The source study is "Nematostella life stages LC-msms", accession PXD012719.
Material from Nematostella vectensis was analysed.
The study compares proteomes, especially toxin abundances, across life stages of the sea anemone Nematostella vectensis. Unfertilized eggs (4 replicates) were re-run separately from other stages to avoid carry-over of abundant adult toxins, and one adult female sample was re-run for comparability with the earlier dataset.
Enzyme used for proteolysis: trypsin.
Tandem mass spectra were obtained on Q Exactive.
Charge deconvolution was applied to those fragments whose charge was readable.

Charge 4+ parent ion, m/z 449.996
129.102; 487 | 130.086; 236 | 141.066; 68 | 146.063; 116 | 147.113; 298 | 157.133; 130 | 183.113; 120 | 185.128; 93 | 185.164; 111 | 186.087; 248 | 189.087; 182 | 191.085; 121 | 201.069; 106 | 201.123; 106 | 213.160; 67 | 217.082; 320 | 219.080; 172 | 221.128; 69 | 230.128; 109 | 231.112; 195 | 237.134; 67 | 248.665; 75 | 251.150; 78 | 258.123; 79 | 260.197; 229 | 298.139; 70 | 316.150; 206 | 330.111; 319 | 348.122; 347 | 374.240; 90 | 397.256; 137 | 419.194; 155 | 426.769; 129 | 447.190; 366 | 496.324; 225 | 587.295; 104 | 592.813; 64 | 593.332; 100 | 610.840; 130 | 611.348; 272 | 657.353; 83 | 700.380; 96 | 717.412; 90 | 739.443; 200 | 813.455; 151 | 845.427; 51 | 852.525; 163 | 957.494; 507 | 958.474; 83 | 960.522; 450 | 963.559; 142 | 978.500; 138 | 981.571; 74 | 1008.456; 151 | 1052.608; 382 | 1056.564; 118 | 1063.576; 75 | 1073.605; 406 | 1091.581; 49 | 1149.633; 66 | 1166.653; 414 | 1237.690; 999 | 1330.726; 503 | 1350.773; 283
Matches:
* MSEVIANAEIKDVHIK	high, 99%
PTMs: none
Calculated monoisotopic mass: 1795.9502 Da
Bonds covered: 14 of 15
Precursor neutral mass: 1795.955 Da
Residues the ladder does not order: M1-S2
Peak annotations: 1237.690: y11 | 129.102: y1-H2O | 1166.653: y10 | 1052.608: y9 | 447.190: b4 | 348.122: b3 | 217.082: SE internal | 330.111: b3-H2O | 147.113: y1 | 1350.773: y12 | 611.348: y5 | 186.087: AN internal | 130.086: y1-NH3 | 260.197: y2 | 496.324: y4 | 316.150: SEV internal | 739.443: y6 | 189.087: SE-CO internal | 219.080: b2 | 852.525: y7 | 419.194: a4 | 963.559: y8-H2O | 397.256: y3 | 157.133: IA-CO internal | 610.840: y11-NH3^2 | 426.769: y7^2 | 191.085: a2 | 185.164: VI-CO internal | 201.069: b2-H2O | 185.128: IA internal | 251.150: HI internal | 248.665: y4^2 | 981.571: y8 | 298.139: SEV-H2O internal | 213.160: VI internal | 237.134: VH internal | 1149.633: y10-NH3